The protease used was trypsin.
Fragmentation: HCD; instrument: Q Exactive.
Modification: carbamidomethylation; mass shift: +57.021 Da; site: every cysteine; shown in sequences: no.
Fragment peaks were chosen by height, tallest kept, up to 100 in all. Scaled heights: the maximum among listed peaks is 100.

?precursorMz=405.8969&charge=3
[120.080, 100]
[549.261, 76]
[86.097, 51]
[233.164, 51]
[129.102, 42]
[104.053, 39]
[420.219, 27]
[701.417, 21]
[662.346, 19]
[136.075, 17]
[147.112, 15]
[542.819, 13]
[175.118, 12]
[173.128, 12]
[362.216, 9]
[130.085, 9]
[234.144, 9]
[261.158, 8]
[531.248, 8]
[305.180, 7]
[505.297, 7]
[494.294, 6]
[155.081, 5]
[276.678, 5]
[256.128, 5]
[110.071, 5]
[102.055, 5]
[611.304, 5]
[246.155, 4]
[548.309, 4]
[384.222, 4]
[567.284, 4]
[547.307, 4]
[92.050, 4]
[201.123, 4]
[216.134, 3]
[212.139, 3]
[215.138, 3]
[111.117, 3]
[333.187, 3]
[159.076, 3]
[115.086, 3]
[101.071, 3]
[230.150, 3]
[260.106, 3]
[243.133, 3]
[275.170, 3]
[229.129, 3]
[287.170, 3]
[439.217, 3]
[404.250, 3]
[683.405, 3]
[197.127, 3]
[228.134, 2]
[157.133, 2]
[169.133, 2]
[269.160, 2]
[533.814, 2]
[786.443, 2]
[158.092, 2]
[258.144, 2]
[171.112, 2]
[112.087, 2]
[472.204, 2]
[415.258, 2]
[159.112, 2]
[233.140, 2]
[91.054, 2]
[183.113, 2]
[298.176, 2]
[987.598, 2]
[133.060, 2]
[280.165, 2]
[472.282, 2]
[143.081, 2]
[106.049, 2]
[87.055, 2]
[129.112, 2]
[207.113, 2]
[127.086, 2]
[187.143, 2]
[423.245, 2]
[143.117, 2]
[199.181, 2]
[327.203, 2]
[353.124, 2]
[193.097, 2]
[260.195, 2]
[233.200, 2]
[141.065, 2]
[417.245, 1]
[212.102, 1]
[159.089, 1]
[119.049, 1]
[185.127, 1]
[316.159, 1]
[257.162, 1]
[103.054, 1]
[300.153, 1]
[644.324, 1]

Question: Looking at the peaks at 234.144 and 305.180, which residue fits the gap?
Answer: A difference of 71.036 is observed; it matches alanine (A), residue mass 71.037.

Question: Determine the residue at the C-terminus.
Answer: It is lysine (K).

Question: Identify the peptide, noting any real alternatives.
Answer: MPGTKPVTVASK (99%)

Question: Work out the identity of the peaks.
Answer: [(104.053, "imm. M"), (129.102, "y1-H2O"), (130.085, "y1-NH3"), (147.112, "y1"), (216.134, "y2-H2O"), (234.144, "y2"), (287.170, "y3-H2O"), (305.180, "y3"), (362.216, "y11³⁺"), (404.250, "y4"), (415.258, "y8²⁺"), (494.294, "y10²⁺"), (505.297, "y5"), (533.814, "y11-H2O²⁺"), (542.819, "y11²⁺"), (683.405, "y7-H2O"), (701.417, "y7")]